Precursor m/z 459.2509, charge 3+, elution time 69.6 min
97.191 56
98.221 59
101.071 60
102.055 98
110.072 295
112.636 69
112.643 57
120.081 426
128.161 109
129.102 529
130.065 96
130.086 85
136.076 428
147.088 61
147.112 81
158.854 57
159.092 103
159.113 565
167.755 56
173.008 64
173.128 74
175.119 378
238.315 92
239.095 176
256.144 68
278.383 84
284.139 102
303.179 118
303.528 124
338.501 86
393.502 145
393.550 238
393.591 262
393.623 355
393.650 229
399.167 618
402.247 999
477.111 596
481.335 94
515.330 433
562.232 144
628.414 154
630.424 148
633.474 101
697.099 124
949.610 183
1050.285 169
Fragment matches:
ion	m/z
y1	175.119
y2	303.179
y3	402.247
y4	515.330
y5	628.414
a2	159.113
int(PWD)	399.167
int(YPWD)	562.232
imm(Q)	101.071
imm(Y)	136.076
imm(W)	159.092
First choice: SVYPWDLIVQR (confidence 99%)
Mods: none; Chemical formula: C65H98N16O17; Organism: Schistosoma mansoni; Stretches of unproven order: S1-D6

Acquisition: This sample is of Schistosoma mansoni origin. Sample details: material: esophageal fragment; time: adult, 45 days after mouse infection. Proteolytic enzyme: trypsin.